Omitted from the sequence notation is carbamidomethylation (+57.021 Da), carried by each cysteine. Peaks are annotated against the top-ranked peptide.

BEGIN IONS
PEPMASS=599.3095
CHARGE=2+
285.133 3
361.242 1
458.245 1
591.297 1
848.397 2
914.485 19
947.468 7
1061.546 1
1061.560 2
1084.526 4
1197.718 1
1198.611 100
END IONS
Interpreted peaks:
361.242,y2 +K(+86.04)K
848.397,y6
947.468,y7 +V
1084.526,y8 +H
Putative peptide: LHVENEDK(+86.04)K (prob. 35%); alternatively another sequence or form (prob. 65%)

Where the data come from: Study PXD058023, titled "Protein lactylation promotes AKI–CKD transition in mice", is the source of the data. Derived from Mus musculus. Experimental condition: material: kidney. The proteins were cleaved with trypsin. Which instrument? timsTOF Pro. Where isotope peaks gave a fragment's charge, it was converted to its singly charged m/z.